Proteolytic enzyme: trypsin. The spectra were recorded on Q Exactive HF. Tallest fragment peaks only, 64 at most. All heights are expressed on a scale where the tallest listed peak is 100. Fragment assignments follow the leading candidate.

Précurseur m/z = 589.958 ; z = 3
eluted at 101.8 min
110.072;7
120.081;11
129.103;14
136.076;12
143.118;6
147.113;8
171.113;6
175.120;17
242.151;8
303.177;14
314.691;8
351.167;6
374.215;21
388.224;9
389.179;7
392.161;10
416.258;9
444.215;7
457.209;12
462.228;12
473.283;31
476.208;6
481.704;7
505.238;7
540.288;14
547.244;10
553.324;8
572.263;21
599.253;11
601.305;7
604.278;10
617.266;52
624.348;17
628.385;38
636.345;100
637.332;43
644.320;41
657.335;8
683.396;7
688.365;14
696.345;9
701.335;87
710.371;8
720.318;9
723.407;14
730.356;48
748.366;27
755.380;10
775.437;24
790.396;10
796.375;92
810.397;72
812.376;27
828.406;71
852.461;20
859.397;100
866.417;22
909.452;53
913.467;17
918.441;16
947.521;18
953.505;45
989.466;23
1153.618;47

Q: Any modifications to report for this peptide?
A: Yes, this peptide has carbamidomethylation on C10.

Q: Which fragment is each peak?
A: 110.072 -> Imm-H, 136.076 -> Imm-Y, 175.120 -> y1, 242.151 -> int(VAA), 303.177 -> y3, 374.215 -> y4, 473.283 -> y5, 599.253 -> b6-H2O, 617.266 -> b6, 636.345 -> y6, 730.356 -> b7, 796.375 -> y7, 859.397 -> b8, 909.452 -> y8

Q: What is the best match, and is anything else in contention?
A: HYGSTALELC[+57.0215]YVAAGR
Confidence: 99%
Further peaks fit a co-eluting peptide: KLADDTPSLQPFM[+15.9949]YK (3+, m/z 590.63): 147.113 -> y1, 457.209 -> y3, 604.278 -> y4, 701.335 -> y5, 828.406 -> b8